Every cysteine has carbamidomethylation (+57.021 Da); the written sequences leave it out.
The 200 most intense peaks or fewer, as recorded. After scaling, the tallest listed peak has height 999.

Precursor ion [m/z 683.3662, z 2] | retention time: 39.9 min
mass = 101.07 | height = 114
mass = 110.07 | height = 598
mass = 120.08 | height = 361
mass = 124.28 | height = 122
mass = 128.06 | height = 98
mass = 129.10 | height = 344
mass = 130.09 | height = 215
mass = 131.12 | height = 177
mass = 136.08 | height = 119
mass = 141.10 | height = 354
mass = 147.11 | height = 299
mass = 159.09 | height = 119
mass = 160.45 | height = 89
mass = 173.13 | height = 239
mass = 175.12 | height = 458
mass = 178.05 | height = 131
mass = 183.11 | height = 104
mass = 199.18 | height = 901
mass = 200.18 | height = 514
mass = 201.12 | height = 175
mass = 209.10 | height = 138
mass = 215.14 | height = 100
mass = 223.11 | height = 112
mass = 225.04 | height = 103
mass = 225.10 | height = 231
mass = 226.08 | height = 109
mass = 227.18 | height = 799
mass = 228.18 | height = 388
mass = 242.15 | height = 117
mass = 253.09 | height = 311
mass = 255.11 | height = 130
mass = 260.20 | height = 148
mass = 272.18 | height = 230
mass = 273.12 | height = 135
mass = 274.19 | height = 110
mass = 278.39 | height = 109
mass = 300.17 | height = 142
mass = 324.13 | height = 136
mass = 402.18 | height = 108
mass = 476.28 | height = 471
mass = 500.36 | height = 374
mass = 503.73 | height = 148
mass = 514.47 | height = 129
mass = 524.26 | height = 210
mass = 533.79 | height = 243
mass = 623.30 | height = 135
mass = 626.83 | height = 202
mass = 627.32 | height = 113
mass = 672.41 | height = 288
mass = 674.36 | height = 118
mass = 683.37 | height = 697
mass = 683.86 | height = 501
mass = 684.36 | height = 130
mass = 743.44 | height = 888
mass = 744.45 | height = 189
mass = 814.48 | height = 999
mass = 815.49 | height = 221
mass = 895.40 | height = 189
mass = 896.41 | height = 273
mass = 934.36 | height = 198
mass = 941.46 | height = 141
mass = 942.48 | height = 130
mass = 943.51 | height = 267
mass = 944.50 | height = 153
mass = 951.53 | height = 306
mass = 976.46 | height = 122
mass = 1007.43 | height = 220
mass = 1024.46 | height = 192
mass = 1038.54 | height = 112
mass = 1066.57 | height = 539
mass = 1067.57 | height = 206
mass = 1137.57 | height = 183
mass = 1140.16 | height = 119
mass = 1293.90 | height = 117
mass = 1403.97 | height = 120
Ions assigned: y8 (814.48); y7 (743.44); precursor^2 (683.37); Imm-H (110.07); y10 (1066.57); y9^2 (476.28); y1 (175.12); y4 (500.36); y9 (951.53); y6 (672.41); y10^2 (533.79); a2 (272.18); y8 M+1 (815.49); y10 M+1 (1067.57); y11^2 (626.83); b2 (300.17); int DHA (324.13); b5 (623.30); Imm-W (159.09); precursor-18^2 (674.36); y2 (274.19)
Rank 1: IWDHAAGDLIVR
How sure: 99%
PTMs: none
Share of listed intensity explained: 40%
Species: Gibberella zeae
Precursor neutral mass: 1364.718 Da
Residues the ladder does not order: G7-D8

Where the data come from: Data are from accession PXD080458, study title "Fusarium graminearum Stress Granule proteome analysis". The sample is from Fusarium graminearum. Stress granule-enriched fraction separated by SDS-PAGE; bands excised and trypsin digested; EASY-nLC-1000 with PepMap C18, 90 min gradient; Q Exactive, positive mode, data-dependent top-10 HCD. Sample conditions: extract: stress granule-enriched fraction. The protein sample was treated with trypsin for digestion. Recorded on Q Exactive.